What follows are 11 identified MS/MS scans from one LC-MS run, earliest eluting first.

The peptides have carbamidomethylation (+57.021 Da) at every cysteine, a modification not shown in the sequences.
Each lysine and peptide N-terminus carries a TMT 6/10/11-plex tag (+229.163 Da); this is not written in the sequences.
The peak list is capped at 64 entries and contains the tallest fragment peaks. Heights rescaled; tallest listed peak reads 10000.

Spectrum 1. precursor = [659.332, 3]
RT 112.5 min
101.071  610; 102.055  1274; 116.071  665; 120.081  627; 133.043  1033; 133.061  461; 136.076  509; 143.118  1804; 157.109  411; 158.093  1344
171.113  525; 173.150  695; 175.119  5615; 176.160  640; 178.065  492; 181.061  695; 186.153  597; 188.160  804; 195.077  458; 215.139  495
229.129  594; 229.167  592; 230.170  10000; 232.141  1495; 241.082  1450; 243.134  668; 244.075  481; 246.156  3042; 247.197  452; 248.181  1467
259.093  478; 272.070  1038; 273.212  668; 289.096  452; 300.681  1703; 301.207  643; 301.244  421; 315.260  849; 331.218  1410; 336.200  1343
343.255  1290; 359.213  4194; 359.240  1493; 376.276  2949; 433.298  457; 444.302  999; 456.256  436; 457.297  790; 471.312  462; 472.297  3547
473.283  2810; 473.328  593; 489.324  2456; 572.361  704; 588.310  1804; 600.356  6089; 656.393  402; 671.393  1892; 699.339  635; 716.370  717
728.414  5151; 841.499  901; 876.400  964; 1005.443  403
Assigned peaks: 175.119 [y_1 +R], 246.156 [y_2 +A], 359.240 [y_3 +L], 473.283 [y_4 +N], 588.310 [y_5 +D], 716.370 [y_6 +Q], 876.400 [y_7 +C], 1005.443 [y_8 +E], 359.213 [b_1 +E], 472.297 [b_2 +L], 600.356 [b_3 +Q], 671.393 [b_4 +A], 728.414 [b_5 +G], 841.499 [b_6 +L], 157.109 [y_1-18], 158.093 [y_1-17], 229.129 [y_2-17], 456.256 [y_4-17], 699.339 [y_6-17], 331.218 [a_1], 444.302 [a_2], 572.361 [a_3], 143.118 [int(GL-28)], 171.113 [int(GL)], 215.139 [int(LE-28)], 241.082 [int(EE-18)], 243.134 [int(LE)], 259.093 [int(EE)], 289.096 [int(CQ)], 101.071 [imm(Q)], 102.055 [imm(E)], 133.043 [imm(C(cam))], 230.170 [intact tag]
Rank 1: ELQAGLEECQDNLAR picked at isotope +1 - 99%
Explained intensity: 70%
Cleavages seen: 14 of 14
Taxon: Emiliania huxleyi
Neutral mass: 1974.974 Da (M+1 peak)

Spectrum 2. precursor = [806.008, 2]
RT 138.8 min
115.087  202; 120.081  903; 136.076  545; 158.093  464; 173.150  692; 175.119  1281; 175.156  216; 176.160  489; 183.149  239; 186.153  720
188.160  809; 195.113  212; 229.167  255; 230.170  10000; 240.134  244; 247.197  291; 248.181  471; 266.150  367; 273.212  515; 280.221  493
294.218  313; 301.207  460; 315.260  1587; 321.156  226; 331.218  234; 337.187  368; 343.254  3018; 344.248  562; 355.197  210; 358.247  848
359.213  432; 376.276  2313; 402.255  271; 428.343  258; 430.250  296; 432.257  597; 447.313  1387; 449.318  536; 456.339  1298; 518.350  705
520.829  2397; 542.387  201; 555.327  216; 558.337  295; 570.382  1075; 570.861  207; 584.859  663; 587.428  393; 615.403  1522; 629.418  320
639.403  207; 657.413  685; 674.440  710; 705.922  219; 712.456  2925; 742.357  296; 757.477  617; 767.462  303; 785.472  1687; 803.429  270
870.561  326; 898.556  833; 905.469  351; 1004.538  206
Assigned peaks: 376.276 [y_1 +K], 447.313 [y_2 +A], 518.350 [y_3 +A], 615.403 [y_4 +P], 712.456 [y_5 +P], 343.254 [b_1 +L], 456.339 [b_2 +L], 570.382 [b_3 +N], 657.413 [b_4 +S], 785.472 [b_5 +Q], 898.556 [b_6 +L], 639.403 [b_4-18], 767.462 [b_5-18], 315.260 [a_1], 428.343 [a_2], 542.387 [a_3], 629.418 [a_4], 757.477 [a_5], 870.561 [a_6], 240.134 [int(PAA)], 266.150 [int(PPA)], 337.187 [int(PPAA)], 230.170 [intact tag]
Rank 1: LLNSQLPPAAK picked at isotope +1 - 99%
Explained intensity: 62%
Cleavages seen: 10 of 10
Neutral mass: 1610.001 Da (M+1 peak)

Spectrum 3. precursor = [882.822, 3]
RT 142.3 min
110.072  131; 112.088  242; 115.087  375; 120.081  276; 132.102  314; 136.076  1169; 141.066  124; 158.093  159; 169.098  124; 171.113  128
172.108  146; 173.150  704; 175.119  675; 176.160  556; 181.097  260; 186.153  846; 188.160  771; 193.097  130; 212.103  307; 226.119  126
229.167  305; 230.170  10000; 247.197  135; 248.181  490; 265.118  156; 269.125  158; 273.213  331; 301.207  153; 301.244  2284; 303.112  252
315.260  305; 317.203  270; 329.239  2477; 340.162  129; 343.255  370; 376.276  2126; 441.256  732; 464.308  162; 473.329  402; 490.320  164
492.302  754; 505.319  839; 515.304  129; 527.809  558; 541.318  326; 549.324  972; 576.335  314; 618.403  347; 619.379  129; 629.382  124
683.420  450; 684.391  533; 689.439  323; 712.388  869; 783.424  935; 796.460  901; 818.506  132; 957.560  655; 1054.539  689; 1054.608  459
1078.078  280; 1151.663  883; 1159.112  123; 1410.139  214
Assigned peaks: 376.276 [y_1 +K], 505.319 [y_2 +E], 618.403 [y_3 +I], 689.439 [y_4 +A], 957.560 [y_7 +PGN], 1054.608 [y_8 +P], 527.809 [y_8^2], 1151.663 [y_9 +P], 576.335 [y_9^2], 796.460 [y_14^2], 1159.112 [y_21^2], 329.239 [b_1 +V], 492.302 [b_2 +Y], 549.324 [b_3 +G], 712.388 [b_4 +Y], 783.424 [b_5 +A], 1054.539 [b_8 +VGD], 301.244 [a_1], 464.308 [a_2], 684.391 [a_4], 171.113 [int(AV)], 269.125 [int(PGN)], 340.162 [int(PGNA)], 112.088 [imm(R-17)], 136.076 [imm(Y)], 230.170 [intact tag]
Rank 1: VYGYAVGDGGIGRPPPGNAIEK picked at isotope +1 - 99%
Explained intensity: 71%
Cleavages seen: 13 of 21
Taxon: Emiliania huxleyi
Neutral mass: 2645.444 Da (M+1 peak)

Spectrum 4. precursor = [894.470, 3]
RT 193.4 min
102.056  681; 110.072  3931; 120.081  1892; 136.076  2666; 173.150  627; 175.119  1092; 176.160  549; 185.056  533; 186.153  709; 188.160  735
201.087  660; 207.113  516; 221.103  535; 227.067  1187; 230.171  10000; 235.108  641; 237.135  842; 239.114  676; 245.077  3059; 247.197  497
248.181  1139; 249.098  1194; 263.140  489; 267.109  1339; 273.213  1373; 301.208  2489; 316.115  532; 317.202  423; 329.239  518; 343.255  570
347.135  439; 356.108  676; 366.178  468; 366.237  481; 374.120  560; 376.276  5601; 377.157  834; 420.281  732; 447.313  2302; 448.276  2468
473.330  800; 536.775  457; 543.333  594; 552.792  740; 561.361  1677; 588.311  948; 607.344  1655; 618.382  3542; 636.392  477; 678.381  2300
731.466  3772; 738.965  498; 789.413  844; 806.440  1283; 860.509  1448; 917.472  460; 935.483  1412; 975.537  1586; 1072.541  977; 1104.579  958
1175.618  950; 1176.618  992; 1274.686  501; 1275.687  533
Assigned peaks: 376.276 [y_1 +K], 447.313 [y_2 +A], 607.344 [y_3 +C], 678.381 [y_4 +A], 806.440 [y_5 +Q], 935.483 [y_6 +E], 1072.541 [y_7 +H], 536.775 [y_7^2], 301.208 [b_1 +A], 448.276 [b_2 +F], 561.361 [b_3 +L], 618.382 [b_4 +G], 731.466 [b_5 +I], 860.509 [b_6 +E], 975.537 [b_7 +D], 1104.579 [b_8 +E], 1175.618 [b_9 +A], 1274.686 [b_10 +V], 789.413 [y_5-17], 917.472 [y_6-18], 273.213 [a_1], 420.281 [a_2], 201.087 [int(EA)], 207.113 [int(YA-28)], 227.067 [int(ED-18)], 235.108 [int(YA)], 237.135 [int(VH)], 239.114 [int(HE-28)], 245.077 [int(ED)], 249.098 [int(HE-18)], 263.140 [int(VY)], 267.109 [int(HE)], 316.115 [int(DEA)], 356.108 [int(EDE-18)], 366.178 [int(VHE)], 374.120 [int(EDE)], 102.056 [imm(E)], 110.072 [imm(H)], 120.081 [imm(F)], 136.076 [imm(Y)], 230.171 [intact tag], 1176.618 [b_9 M+1], 1275.687 [b_10 M+1]
Rank 1: AFLGIEDEAVYAVHEQACAK picked at isotope +2 - 99%
Explained intensity: 84%
Cleavages seen: 17 of 19
Neutral mass: 2680.388 Da (M+2 peak)

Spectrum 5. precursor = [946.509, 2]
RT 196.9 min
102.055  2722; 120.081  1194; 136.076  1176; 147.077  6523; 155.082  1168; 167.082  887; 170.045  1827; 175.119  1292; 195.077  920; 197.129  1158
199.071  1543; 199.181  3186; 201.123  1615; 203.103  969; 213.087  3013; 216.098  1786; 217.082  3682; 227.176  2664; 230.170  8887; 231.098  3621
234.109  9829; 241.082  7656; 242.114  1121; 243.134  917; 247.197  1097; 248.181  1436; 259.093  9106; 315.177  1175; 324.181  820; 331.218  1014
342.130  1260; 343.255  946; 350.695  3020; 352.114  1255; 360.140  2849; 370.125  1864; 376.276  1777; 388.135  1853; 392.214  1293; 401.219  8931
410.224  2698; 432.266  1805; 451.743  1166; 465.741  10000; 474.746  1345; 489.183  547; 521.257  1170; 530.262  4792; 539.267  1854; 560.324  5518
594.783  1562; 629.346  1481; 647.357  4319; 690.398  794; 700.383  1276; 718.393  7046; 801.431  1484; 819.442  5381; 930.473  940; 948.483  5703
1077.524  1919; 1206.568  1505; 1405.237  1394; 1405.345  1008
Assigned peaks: 147.077 [y_1 +Q], 234.109 [y_2 +S], 331.218 [b_1 +T], 432.266 [b_2 +T], 560.324 [b_3 +Q], 647.357 [b_4 +S], 718.393 [b_5 +A], 819.442 [b_6 +T], 948.483 [b_7 +E], 1077.524 [b_8 +E], 1206.568 [b_9 +E], 216.098 [y_2-18], 217.082 [y_2-17], 629.346 [b_4-18], 700.383 [b_5-18], 801.431 [b_6-18], 930.473 [b_7-18], 690.398 [a_5], 342.130 [int(TEE-18)], 360.140 [int(TEE)], 370.125 [int(EEE-18)], 388.135 [int(EEE)], 489.183 [int(TEEE)], 102.055 [imm(E)], 230.170 [intact tag]
Rank 1: TTQSATEEELLLISQ - 99%
Explained intensity: 47%
Cleavages seen: 11 of 14
Neutral mass: 1891.003 Da

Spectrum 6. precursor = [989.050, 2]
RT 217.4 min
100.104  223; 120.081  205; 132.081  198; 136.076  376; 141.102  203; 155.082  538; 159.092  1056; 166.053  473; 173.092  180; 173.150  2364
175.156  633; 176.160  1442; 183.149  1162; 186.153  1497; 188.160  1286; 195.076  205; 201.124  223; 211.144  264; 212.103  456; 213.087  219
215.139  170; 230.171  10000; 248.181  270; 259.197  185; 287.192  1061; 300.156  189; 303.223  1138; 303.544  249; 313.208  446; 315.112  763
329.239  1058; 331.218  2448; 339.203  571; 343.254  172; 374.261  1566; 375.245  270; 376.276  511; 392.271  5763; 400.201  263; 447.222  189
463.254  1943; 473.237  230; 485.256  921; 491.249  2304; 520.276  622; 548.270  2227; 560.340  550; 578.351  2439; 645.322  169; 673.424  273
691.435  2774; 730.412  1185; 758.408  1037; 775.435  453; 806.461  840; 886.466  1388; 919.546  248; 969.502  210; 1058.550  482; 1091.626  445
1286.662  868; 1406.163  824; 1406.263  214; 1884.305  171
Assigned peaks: 376.276 [y_1 +K], 578.351 [y_2 +W[Oxidation]], 691.435 [y_3 +L], 806.461 [y_4 +D], 919.546 [y_5 +L], 1091.626 [y_7 +TA], 331.218 [b_1 +T], 491.249 [b_2 +C], 548.270 [b_3 +G], 645.322 [b_4 +P], 758.408 [b_5 +L], 886.466 [b_6 +Q], 1058.550 [b_8 +TA], 1286.662 [b_10 +LD], 560.340 [y_2-18], 673.424 [y_3-18], 473.237 [b_2-18], 969.502 [b_7-18], 303.223 [a_1], 463.254 [a_2], 520.276 [a_3], 730.412 [a_5], 300.156 [int(ALD)], 315.112 [int(CGP)], 339.203 [int(PLQ)], 159.092 [imm(W)], 230.171 [intact tag]
Rank 1: TCGPLQTALDLW[Oxidation]K - 90%
Explained intensity: 58%
Cleavages seen: 11 of 12
Taxon: Emiliania huxleyi
Neutral mass: 1976.085 Da

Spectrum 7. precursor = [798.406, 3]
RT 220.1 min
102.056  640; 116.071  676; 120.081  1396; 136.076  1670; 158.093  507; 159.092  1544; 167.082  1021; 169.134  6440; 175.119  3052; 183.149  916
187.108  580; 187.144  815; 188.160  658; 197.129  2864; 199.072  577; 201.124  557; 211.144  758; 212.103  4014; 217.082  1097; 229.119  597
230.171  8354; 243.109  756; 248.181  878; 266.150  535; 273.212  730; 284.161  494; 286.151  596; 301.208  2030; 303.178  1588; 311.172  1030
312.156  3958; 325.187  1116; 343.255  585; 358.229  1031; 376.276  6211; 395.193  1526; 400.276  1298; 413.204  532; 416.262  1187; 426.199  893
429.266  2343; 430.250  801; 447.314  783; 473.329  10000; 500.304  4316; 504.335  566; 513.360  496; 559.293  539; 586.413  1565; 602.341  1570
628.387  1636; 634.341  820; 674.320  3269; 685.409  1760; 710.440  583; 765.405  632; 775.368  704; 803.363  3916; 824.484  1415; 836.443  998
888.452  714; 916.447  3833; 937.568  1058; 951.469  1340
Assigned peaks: 175.119 [y_1 +R], 303.178 [y_2 +Q], 416.262 [y_3 +L], 602.341 [y_4 +W], 765.405 [y_5 +Y], 836.443 [y_6 +A], 951.469 [y_7 +D], 301.208 [b_1 +A], 430.250 [b_2 +E], 559.293 [b_3 +E], 674.320 [b_4 +D], 803.363 [b_5 +E], 916.447 [b_6 +L], 158.093 [y_1-17], 286.151 [y_2-17], 273.212 [a_1], 775.368 [a_5], 888.452 [a_6], 312.156 [int(PVD)], 413.204 [int(PVDT)], 102.056 [imm(E)], 136.076 [imm(Y)], 159.092 [imm(W)], 230.171 [intact tag]
Rank 1: AEEDELPVDTIDAYWLQR picked at isotope +1 - 99%
Explained intensity: 40%
Cleavages seen: 13 of 17
Neutral mass: 2392.196 Da (M+1 peak)

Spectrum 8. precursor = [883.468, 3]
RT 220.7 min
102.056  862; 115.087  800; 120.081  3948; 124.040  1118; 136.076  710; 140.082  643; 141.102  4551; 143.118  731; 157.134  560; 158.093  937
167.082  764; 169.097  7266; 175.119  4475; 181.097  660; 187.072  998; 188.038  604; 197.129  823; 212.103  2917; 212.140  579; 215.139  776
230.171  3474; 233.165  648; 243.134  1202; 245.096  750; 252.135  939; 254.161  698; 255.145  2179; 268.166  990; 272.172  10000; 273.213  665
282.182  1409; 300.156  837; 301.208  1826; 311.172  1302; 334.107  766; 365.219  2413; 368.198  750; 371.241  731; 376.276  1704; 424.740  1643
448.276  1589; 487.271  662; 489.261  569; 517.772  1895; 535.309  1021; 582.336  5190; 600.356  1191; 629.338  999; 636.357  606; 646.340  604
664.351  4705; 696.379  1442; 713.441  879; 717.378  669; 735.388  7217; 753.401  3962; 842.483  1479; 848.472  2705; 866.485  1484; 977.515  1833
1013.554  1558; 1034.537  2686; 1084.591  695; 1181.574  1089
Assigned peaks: 175.119 [y_1 +R], 272.172 [y_2 +P], 371.241 [y_3 +V], 582.336 [y_5 +PN], 696.379 [y_6 +N], 753.401 [y_7 +G], 866.485 [y_8 +I], 1013.554 [y_9 +F], 1084.591 [y_10 +A], 301.208 [b_1 +A], 448.276 [b_2 +F], 535.309 [b_3 +S], 664.351 [b_4 +E], 735.388 [b_5 +A], 848.472 [b_6 +L], 977.515 [b_7 +E], 1034.537 [b_8 +G], 1181.574 [b_9 +M[Oxidation]], 158.093 [y_1-17], 254.161 [y_2-18], 255.145 [y_2-17], 646.340 [b_4-18], 717.378 [b_5-18], 273.213 [a_1], 636.357 [a_4], 141.102 [int(PA-28)], 169.097 [int(PA)], 187.072 [int(EG)], 197.129 [int(VP)], 212.103 [int(NP)], 215.139 [int(LT)], 243.134 [int(LE)], 245.096 [int(M[Oxidation]P)], 282.182 [int(PAL)], 300.156 [int(LEG)], 311.172 [int(PNV)], 334.107 [int(EGM[Oxidation])], 102.056 [imm(E)], 120.081 [imm(F)], 230.171 [intact tag]
Rank 1: AFSEALEGM[Oxidation]PALTAFIGNPNVPR picked at isotope +1 - 99%
Explained intensity: 79%
Cleavages seen: 18 of 22
Taxon: Emiliania huxleyi
Neutral mass: 2647.382 Da (M+1 peak)

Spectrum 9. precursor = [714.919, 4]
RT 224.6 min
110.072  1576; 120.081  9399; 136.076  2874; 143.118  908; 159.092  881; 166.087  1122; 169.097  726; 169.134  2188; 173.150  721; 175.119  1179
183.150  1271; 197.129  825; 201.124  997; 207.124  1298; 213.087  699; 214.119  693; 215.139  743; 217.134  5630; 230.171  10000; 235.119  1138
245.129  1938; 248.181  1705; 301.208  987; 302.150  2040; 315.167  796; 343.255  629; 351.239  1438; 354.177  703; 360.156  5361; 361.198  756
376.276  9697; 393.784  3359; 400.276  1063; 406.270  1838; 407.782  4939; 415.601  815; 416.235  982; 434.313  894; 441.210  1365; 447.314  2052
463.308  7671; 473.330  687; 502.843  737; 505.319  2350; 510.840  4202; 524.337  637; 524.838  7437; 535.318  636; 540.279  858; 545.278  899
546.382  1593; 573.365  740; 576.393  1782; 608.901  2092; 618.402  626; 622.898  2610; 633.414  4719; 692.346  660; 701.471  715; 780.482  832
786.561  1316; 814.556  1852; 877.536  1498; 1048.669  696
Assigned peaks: 376.276 [y_1 +K], 463.308 [y_2 +S], 576.393 [y_3 +L], 633.414 [y_4 +G], 780.482 [y_5 +F], 877.536 [y_6 +P], 701.471 [b_3 +KGG], 351.239 [b_3^2], 814.556 [b_4 +I], 407.782 [b_4^2], 1048.669 [b_6 +PH], 524.838 [b_6^2], 573.365 [b_7^2 +P], 622.898 [b_8^2 +V], 415.601 [b_8^3], 535.318 [b_11^3 +PFD], 786.561 [a_4], 169.134 [int(PV-28)], 197.129 [int(PV)], 201.124 [int(LS)], 207.124 [int(PH-28)], 213.087 [int(DP)], 217.134 [int(PF-28)], 235.119 [int(PH)], 245.129 [int(PF)], 302.150 [int(PFG)], 360.156 [int(PFD)], 110.072 [imm(H)], 120.081 [imm(F)], 230.171 [intact tag]
Rank 1: KGGIPHPVPFDLFDPFGLSK picked at isotope +1 - 99%
Explained intensity: 68%
Cleavages seen: 12 of 19
Taxon: Emiliania huxleyi
Neutral mass: 2855.647 Da (M+1 peak)

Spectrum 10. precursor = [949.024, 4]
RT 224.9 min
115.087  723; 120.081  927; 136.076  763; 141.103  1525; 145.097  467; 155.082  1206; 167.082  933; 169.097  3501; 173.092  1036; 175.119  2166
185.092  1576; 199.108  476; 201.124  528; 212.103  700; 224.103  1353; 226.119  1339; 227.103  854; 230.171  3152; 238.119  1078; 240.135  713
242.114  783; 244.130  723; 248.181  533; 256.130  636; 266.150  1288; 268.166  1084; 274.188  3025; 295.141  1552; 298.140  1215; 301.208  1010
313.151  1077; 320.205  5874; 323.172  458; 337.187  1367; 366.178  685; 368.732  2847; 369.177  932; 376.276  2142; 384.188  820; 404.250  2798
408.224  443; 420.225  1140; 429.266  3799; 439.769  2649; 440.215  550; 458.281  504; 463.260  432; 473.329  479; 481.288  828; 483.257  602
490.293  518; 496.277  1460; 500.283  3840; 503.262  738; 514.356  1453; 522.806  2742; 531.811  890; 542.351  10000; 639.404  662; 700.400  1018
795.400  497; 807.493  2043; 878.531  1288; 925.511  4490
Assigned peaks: 175.119 [y_1 +R], 274.188 [y_2 +V], 500.283 [y_4 +PE], 700.400 [y_6 +SL], 925.511 [y_8 +PQ], 463.260 [y_8^2], 301.208 [b_1 +A], 429.266 [b_2 +Q], 542.351 [b_3 +L], 639.404 [b_4 +P], 807.493 [b_6 +PA], 878.531 [b_7 +A], 483.257 [y_4-17], 514.356 [a_3], 224.103 [int(PGS-18)], 226.119 [int(AAT-18)], 240.135 [int(PAA)], 242.114 [int(PGS)], 244.130 [int(AAT)], 266.150 [int(PPA)], 268.166 [int(PAV)], 295.141 [int(PQS-18)], 298.140 [int(PAE)], 313.151 [int(PQS)], 337.187 [int(PPAA)], 369.177 [int(APAE)], 384.188 [int(PGSAA)], 440.215 [int(PAEAA)], 496.277 [int(PAVLD)], 230.171 [intact tag]
Rank 1: AQLPPAATTAGQPGSAAPAEAAPAVLDLVPQSLPEVR picked at isotope +2 - 90%
Explained intensity: 56%
Cleavages seen: 11 of 36
Taxon: Emiliania huxleyi
Neutral mass: 3792.067 Da (M+2 peak)

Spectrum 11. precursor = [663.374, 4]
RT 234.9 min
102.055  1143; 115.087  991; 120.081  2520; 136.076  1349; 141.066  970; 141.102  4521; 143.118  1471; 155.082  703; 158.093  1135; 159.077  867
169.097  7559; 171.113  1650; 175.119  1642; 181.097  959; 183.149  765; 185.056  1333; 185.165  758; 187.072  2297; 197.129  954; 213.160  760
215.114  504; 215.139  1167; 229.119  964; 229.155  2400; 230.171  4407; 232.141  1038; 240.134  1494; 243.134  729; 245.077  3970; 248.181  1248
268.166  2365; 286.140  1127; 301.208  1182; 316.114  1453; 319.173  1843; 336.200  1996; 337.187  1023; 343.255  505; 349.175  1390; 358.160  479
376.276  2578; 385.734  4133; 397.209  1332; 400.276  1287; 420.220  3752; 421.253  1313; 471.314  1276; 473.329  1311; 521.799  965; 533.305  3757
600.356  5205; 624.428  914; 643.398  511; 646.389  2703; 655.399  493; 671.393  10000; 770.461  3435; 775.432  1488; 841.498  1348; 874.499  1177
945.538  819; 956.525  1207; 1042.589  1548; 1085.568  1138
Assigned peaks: 175.119 [y_1 +R], 232.141 [y_2 +G], 319.173 [y_3 +S], 420.220 [y_4 +T], 533.305 [y_5 +I], 646.389 [y_6 +I], 775.432 [y_7 +E], 874.499 [y_8 +V], 945.538 [y_9 +A], 1042.589 [y_10 +P], 521.799 [y_10^2], 301.208 [b_1 +A], 400.276 [b_2 +V], 471.314 [b_3 +A], 600.356 [b_4 +E], 671.393 [b_5 +A], 770.461 [b_6 +V], 841.498 [b_7 +A], 956.525 [b_8 +D], 1085.568 [b_9 +E], 158.093 [y_1-17], 215.114 [y_2-17], 643.398 [a_5], 141.102 [int(AP-28)], 143.118 [int(VA-28)], 159.077 [int(AD-28)], 169.097 [int(AP)], 171.113 [int(VA)], 185.165 [int(LV-28)], 187.072 [int(AD)], 197.129 [int(IT-18)], 213.160 [int(LV)], 215.139 [int(IT)], 229.119 [int(VE)], 240.134 [int(AAP)], 243.134 [int(EL)], 245.077 [int(DE)], 268.166 [int(PAV)], 286.140 [int(VAD)], 316.114 [int(ADE)], 337.187 [int(APAP)], 358.160 [int(DEL)], 397.209 [int(PAVE)], 102.055 [imm(E)], 230.171 [intact tag]
Rank 1: AVAEAVADELVAAPAPAVEIITSGR picked at isotope +1 - 99%
Explained intensity: 77%
Cleavages seen: 19 of 24
Taxon: Emiliania huxleyi
Neutral mass: 2649.467 Da (M+1 peak)

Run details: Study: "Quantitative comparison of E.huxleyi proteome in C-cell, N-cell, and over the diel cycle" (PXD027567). Species sampled: Emiliania huxleyi. The protease here was trypsin. Fragment spectra were generated by HCD and measured on Q Exactive HF.